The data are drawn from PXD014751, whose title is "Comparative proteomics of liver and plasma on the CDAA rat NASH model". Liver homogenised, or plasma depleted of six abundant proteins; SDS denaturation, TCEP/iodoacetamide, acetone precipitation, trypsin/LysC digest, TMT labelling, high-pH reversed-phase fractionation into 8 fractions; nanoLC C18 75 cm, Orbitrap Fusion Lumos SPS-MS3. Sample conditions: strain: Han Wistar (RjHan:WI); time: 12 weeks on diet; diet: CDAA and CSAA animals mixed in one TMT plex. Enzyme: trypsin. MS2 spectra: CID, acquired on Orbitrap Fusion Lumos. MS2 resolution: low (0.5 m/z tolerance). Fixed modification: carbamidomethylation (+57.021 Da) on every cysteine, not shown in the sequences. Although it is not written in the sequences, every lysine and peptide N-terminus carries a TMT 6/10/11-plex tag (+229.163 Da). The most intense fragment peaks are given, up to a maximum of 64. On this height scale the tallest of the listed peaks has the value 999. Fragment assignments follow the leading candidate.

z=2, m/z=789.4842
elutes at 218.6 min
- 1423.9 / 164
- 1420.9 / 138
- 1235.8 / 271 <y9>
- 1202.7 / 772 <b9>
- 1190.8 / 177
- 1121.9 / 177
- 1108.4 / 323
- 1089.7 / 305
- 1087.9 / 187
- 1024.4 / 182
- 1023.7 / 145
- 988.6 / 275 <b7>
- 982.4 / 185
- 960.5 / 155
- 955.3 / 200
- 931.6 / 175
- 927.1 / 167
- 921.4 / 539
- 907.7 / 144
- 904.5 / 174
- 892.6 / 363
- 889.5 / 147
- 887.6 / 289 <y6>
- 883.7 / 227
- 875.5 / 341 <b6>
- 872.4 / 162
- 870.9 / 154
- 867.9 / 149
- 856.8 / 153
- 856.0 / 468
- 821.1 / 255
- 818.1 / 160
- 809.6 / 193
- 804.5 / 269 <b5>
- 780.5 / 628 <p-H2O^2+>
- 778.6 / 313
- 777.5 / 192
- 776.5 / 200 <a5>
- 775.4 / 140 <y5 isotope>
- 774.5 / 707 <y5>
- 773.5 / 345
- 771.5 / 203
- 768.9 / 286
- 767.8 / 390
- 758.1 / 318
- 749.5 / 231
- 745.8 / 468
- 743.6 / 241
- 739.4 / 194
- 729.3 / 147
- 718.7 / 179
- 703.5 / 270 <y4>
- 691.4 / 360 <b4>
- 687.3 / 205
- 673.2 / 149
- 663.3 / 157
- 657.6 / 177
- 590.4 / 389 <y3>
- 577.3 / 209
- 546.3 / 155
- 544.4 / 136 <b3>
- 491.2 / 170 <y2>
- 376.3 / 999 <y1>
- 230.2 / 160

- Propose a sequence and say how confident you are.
  LNSFIALVDK, probability 0.99

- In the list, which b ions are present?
  b3, b4, b5, b6, b7 and b9.